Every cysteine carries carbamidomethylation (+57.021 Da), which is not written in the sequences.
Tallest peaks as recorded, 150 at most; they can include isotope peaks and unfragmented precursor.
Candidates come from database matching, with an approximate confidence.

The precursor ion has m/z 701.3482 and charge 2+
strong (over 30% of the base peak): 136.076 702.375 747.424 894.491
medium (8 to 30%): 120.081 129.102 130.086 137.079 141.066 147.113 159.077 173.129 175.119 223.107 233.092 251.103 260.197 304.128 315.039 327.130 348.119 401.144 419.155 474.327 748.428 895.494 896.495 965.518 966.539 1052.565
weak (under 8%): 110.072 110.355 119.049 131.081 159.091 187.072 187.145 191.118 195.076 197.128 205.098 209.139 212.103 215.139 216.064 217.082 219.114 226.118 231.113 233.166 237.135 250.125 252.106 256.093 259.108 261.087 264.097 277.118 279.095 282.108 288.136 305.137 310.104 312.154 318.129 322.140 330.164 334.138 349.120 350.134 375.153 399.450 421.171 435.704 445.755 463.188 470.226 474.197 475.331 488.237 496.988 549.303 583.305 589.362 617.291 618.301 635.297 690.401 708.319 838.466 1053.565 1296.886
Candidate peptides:
- ADYSAFGTDTLIK - near certain
Modifications: none; Calculated mass: 1400.6824 Da; Matched intensity: 64%; Protein match: Partitioning defective 6 homolog beta (PARD6B, Q9BYG5); Protein positions: 99-111; Stretches of unproven order: A1-D2, T10-L11
Peak identities: 120.081 imm F, 129.102 y1-H2O, 130.086 y1-NH3, 136.076 imm Y, 137.079 imm Y iso1, 147.113 y1, 159.077 a2, 187.072 b2, 187.145 internal TL-CO, 191.118 internal AF-CO, 197.128 internal TL-H2O, 205.098 internal FG, 215.139 internal TL, 217.082 internal TD, 219.114 internal AF, 223.107 internal YS-CO, 233.092 internal YS-H2O, 251.103 internal YS, 252.106 internal YS iso1, 260.197 y2, 279.095 internal DY, 312.154 internal DTL-H2O, 318.129 internal TDT, 322.140 a3, 330.164 internal DTL, 350.134 b3, 375.153 internal GTDT, 419.155 b4-H2O, 421.171 internal FGTD, 474.327 y4, 589.362 y5, 690.401 y6, 747.424 y7, 748.428 y7 iso1, 894.491 y8, 895.494 y8 iso1, 896.495 y8 iso2, 965.518 y9, 1052.565 y10, 1053.565 y10 iso1

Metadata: The sample originates from Homo sapiens. These are HCD spectra.